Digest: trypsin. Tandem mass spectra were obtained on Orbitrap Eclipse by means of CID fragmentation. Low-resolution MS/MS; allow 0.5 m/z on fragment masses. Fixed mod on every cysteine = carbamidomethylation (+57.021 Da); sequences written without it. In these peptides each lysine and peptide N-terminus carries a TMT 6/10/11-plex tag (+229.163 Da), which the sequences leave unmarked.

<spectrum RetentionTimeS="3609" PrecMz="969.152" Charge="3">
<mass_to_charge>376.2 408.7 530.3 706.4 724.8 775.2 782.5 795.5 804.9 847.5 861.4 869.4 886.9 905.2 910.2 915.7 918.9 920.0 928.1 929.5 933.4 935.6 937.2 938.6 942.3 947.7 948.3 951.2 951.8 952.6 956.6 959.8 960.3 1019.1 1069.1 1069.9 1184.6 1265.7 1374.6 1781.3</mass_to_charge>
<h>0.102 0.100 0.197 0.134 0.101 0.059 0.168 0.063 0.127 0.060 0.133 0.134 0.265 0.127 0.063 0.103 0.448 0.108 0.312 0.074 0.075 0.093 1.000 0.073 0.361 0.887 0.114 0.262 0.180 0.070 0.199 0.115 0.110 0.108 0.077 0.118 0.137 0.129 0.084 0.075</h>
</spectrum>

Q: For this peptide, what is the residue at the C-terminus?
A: K, lysine.

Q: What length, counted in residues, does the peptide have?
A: Length: 19 residues.

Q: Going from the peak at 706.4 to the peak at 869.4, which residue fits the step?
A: Gap of 163.0 observed, consistent with residue mass 163.1 for tyrosine (Y).

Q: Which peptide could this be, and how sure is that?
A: KNDQDNNSSM[Oxidation]IDISYSQDK
How sure: 99%
Other possibilities: none in contention

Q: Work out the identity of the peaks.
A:
376.2 y_1+
408.7 b_3++
530.3 b_5++
706.4 y_4+
804.9 b_10++
861.4 b_11++
869.4 y_5+
910.2 b_12-H2O++
918.9 b_12++
938.6 y_6-H2O+
956.6 y_6+
1019.1 b_14++
1184.6 y_8+
1265.7 b_18++
1374.6 b_8+

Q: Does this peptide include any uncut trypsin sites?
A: Missed after K1; count 1.